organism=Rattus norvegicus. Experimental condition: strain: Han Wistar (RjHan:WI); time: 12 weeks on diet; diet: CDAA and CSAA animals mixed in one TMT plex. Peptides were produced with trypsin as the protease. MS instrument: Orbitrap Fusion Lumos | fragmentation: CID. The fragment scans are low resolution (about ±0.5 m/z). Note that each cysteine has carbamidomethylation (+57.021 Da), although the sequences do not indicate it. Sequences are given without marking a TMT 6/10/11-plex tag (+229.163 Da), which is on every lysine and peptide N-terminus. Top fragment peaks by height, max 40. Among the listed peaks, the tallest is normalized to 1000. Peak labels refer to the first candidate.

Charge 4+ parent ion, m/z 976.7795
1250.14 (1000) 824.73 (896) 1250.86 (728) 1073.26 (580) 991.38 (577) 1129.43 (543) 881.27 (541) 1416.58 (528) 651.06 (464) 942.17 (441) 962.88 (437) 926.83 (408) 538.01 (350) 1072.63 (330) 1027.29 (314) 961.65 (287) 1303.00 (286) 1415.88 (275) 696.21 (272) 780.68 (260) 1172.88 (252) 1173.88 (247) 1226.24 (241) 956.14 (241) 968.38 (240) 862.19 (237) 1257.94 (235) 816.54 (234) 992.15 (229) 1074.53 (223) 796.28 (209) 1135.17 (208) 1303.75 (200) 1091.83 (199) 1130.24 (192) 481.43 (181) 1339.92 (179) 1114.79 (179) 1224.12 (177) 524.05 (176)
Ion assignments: 481.43 is b4++, 538.01 is b5++, 651.06 is b7++, 696.21 is y10++, 780.68 is b10++, 796.28 is y12++, 816.54 is y5, 824.73 is y13++, 862.19 is b11++, 881.27 is y14++, 926.83 is b12++, 961.65 is b4, 962.88 is y15++, 991.38 is b13++, 1027.29 is y16++, 1072.63 is b14++, 1074.53 is b5, 1091.83 is y17++, 1114.79 is y8, 1129.43 is b15++, 1224.12 is y19++, 1257.94 is b18++, 1303.00 is y21++, 1415.88 is y23++
Matches: {"CLTKLPEGTTYEEYLGAEYLQAVGNIRK": 0.99}
Modifications: only the fixed ones
Precursor error: -4.4 ppm
Share of listed intensity explained: 59%
Backbone bonds with an ion: 14 of 27
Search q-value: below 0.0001
Measured neutral mass: 3903.089 Da